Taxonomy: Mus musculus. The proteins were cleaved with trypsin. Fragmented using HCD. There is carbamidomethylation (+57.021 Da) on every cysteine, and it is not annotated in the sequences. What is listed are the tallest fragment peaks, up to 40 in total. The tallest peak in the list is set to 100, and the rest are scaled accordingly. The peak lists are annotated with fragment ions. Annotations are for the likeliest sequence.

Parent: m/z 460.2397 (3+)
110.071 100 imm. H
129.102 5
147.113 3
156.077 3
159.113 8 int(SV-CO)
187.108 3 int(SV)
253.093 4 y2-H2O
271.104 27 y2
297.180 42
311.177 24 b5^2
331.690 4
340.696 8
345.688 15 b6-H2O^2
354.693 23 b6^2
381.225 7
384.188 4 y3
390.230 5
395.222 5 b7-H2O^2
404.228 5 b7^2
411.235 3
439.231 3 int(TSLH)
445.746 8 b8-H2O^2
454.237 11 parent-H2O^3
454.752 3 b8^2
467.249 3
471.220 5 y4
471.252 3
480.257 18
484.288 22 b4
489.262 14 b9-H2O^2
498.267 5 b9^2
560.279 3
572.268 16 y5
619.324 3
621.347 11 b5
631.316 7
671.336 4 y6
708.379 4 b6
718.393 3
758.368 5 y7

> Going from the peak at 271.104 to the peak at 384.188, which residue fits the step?
Subtraction gives 113.084, which matches the residue mass of leucine or isoleucine (L/I) (113.084).

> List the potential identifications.
LRVDHSVTSLHD
Estimated probability: 99%